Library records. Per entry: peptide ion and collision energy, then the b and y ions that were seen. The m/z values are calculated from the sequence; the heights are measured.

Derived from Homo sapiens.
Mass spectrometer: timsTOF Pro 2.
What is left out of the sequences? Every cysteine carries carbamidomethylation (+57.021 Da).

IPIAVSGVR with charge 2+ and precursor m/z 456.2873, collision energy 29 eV
211.144	18	b2+
324.228	9	b3+
331.209	14	y3+
395.265	7	b4+
418.241	16	y4+
517.309	23	y5+
581.366	9	b6+
588.346	100	y6+
701.430	29	y7+
798.483	36	y8+

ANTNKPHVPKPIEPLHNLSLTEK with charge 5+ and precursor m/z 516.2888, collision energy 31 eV
276.155	38	y2+
377.203	41	y3+
471.256	52	y8++
576.325	46	y10++
577.319	100	y5+
640.846	39	y11++
690.403	43	y6+
745.914	72	y13++
763.385	36	b7+
804.446	72	y7+
809.962	47	y14++
858.488	27	y15++
862.453	65	b8+
941.505	41	y8+
1054.589	17	y9+
1151.637	27	b21++
1151.642	37	y10+

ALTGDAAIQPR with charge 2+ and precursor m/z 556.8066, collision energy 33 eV
272.172	100	y2+
400.230	43	y3+
513.314	56	y4+
584.352	96	y5+
600.299	57	b7+
655.389	67	y6+
770.416	93	y7+
827.437	66	y8+
928.485	36	y9+
938.494	53	b10+
1041.569	44	y10+

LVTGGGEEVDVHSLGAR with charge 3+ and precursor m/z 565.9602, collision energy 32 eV
213.160	24	b2+
246.156	34	y2+
303.178	29	y3+
370.214	48	y7++
416.262	37	y4+
477.262	48	y9++
503.294	100	y5+
541.783	34	y10++
606.304	47	y11++
634.815	43	y12++
640.353	52	y6+
640.810	38	b13++
663.326	40	y13++
691.837	38	y14++
697.352	12	b14++
725.862	21	b15++
739.421	38	y7+
742.360	92	y15++
743.357	41	b8+
791.895	30	y16++
842.425	37	b9+
854.448	30	y8+
953.516	25	y9+
1082.559	22	y10+
1211.601	28	y11+
1325.644	17	y13+

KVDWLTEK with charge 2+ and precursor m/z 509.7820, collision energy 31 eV
228.171	61	b2+
343.198	43	b3+
377.203	77	y3+
490.287	100	y4+
529.277	23	b4+
642.361	76	b5+
676.366	85	y5+
743.409	12	b6+
791.393	80	y6+
872.451	36	b7+
890.462	100	y7+

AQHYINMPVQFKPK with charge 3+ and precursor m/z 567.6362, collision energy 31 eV
244.166	62	y2+
337.162	55	b3+
364.180	73	b6++
372.261	28	y3+
422.258	66	y7++
487.778	18	y8++
500.225	15	b4+
519.329	56	y4+
601.342	34	y10++
613.309	59	b5+
647.388	100	y5+
727.352	59	b6+
746.456	49	y6+
751.403	40	y12++
843.509	66	y7+
858.393	70	b7+
955.445	22	b8+
974.549	18	y8+
1054.514	35	b9+
1088.592	25	y9+
1182.572	23	b10+